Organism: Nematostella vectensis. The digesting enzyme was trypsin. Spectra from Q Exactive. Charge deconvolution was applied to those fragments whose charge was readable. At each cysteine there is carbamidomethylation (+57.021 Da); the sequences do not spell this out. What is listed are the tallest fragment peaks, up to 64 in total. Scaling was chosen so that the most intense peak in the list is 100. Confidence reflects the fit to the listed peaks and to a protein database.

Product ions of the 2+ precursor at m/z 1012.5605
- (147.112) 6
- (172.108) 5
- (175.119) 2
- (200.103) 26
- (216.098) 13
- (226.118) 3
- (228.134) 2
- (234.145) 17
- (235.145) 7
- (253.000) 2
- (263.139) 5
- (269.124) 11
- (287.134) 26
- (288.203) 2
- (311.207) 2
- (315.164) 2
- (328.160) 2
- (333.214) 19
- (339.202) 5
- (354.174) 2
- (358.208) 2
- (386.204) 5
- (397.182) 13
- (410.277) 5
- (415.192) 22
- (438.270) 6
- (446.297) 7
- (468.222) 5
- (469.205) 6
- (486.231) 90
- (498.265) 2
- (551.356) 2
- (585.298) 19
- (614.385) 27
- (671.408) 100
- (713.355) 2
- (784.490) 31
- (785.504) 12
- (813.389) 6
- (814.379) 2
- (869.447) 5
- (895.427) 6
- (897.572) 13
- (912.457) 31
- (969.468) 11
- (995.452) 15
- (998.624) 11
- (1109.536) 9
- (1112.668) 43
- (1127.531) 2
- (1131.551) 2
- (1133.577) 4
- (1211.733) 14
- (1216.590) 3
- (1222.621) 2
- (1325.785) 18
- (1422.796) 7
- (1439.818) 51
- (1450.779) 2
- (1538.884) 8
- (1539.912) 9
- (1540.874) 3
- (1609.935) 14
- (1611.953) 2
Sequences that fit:
1. (carb)-GVSQAVNNVNTIIGPALVSK [fair]
Explained peaks: 147.11 [y1] | 172.11 [a2] | 200.10 [b2] | 216.10 [SQ internal] | 226.12 [GPA internal] | 234.15 [y2] | 269.12 [b3-H2O] | 287.13 [b3] | 315.16 [VSQ internal] | 328.16 [VNN internal] | 333.21 [y3] | 339.20 [IGPA internal] | 386.20 [VSQA internal] | 397.18 [b4-H2O] | 415.19 [b4] | 446.30 [y4] | 468.22 [b5-H2O] | 469.21 [b5-NH3] | 486.23 [b5] | 585.30 [b6] | 614.39 [y6] | 671.41 [y7] | 784.49 [y8] | 813.39 [b8] | 895.43 [b9-NH3] | 897.57 [y9] | 912.46 [b9] | 998.62 [y10] | 1109.54 [b11-H2O] | 1112.67 [y11] | 1127.53 [b11] | 1211.73 [y12] | 1222.62 [b12-H2O] | 1325.79 [y13] | 1422.80 [y14-NH3] | 1439.82 [y14] | 1538.88 [y15] | 1609.94 [y16]